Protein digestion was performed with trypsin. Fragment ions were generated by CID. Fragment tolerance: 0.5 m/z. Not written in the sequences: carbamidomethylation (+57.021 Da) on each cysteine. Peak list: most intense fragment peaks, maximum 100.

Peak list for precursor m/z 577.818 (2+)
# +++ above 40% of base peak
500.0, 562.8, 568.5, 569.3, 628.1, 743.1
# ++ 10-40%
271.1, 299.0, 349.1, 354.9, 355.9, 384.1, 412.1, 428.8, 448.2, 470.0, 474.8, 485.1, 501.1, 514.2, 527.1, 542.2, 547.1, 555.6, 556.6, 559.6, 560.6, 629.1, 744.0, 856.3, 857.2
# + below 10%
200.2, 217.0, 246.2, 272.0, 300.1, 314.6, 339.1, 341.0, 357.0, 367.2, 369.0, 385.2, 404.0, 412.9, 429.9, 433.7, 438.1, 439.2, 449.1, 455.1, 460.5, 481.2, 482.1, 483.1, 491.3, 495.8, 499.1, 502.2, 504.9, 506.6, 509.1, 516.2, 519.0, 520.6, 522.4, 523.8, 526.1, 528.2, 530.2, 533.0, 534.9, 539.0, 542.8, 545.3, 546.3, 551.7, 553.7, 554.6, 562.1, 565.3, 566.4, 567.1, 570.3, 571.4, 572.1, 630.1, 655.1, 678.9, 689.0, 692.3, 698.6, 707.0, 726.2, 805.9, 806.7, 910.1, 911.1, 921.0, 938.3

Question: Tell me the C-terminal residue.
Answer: Arginine [R].

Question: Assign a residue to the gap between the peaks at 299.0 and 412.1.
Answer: The two peaks differ by 113.1; this matches leucine or isoleucine (L/I), residue mass 113.1.

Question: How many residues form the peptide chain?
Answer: The peptide is 12 residues long.

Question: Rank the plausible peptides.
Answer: AGGLLDKPGGNR
Reliability: 99%

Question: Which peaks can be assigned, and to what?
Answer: 500.0 is y5, 743.1 is y7, 628.1 is y6, 568.5 is prec-H2O 2+, 501.1 is y5 isotope, 527.1 is b6, 271.1 is a4 or y2-H2O, 629.1 is y6 isotope, 542.2 is y11 2+, 299.0 is b4, 856.3 is y8, 744.0 is y7 isotope, 428.8 is y8 2+, 384.1 is a5, 412.1 is b5, 485.1 is y9 2+, 509.1 is b6-H2O, 528.2 is b6 isotope, 726.2 is y7-NH3, 412.9 is b5 isotope

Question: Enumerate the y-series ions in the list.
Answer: y5, y6, y7, y8, y9 and y11.

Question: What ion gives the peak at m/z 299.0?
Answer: What appears at m/z 299.0 is b4, namely the first 4 residues (AGGL), charge 1+.

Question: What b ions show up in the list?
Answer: b4, b5 and b6.